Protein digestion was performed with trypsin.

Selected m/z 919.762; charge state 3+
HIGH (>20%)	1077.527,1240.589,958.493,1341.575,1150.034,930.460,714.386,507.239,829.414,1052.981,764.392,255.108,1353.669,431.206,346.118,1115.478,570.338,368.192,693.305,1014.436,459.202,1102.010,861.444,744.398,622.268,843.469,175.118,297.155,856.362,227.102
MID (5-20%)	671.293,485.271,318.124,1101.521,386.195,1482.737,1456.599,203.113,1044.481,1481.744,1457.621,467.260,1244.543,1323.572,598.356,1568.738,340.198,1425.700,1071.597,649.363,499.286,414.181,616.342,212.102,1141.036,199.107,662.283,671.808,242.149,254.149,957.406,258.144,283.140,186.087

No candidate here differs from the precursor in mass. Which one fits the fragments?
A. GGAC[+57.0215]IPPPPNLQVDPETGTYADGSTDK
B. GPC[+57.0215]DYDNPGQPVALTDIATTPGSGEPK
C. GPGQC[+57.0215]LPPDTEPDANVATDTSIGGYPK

Answer: A (GGAC[+57.0215]IPPPPNLQVDPETGTYADGSTDK).

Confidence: 99%
Peak identities: b3 = 186.087, a4 = 318.124, b4 = 346.118, a5 = 431.206, b5 = 459.202, y5 = 507.239, int PPPPNL = 616.342, y6 = 622.268, int PPNLQV = 649.363, y13-H2O++ = 662.283, y13++ = 671.293, y7 = 693.305, b9-H2O = 829.414, y8 = 856.362, y9 = 957.406, y10 = 1014.436, y20-NH3++ = 1044.481, y20++ = 1052.981, y21++ = 1101.521, y11 = 1115.478, y22-H2O++ = 1141.036, y22++ = 1150.034, y12 = 1244.543, y13-H2O = 1323.572, y13 = 1341.575, y14 = 1456.599